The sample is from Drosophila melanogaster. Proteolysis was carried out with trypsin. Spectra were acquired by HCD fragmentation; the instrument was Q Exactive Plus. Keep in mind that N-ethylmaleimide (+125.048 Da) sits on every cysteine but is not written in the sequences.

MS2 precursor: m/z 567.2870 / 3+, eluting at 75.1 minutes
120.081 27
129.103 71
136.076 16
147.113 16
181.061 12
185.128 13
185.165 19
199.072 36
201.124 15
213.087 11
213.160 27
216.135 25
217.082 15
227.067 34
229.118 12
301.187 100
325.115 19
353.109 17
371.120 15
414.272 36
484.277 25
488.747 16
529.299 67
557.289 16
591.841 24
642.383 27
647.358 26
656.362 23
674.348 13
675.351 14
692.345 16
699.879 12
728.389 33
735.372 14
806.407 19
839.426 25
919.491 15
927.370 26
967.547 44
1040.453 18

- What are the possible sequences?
  EDGSESKPDLIDLPGK
Probability correct: 0.99

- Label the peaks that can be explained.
  129.10 is y1-H2O+ | 147.11 is y1+ | 201.12 is int. DL-CO | 213.09 is int. PD | 216.14 is int. SK | 217.08 is a2+ | 227.07 is b2-H2O+ | 229.12 is int. DL | 301.19 is y3+ | 371.12 is b4-H2O+ | 414.27 is y4+ | 484.28 is y9++ | 529.30 is y5+ | 591.84 is y11++ | 642.38 is y6+ | 647.36 is y12-H2O++ | 656.36 is y12++ | 699.88 is y13++ | 728.39 is y14++ | 927.37 is b9-H2O+ | 967.55 is y9+ | 1040.45 is b10-H2O+

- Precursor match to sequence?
  Error +4.7 ppm vs. calculated m/z 567.2843.

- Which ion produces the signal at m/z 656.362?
  mz=656.362; ion=y12++; description=the last 12 residues (ESKPDLIDLPGK), charge 2+

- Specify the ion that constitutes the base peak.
  The peak at m/z 301.187 comes from y3+, that is, the last 3 residues (PGK), charge 1+.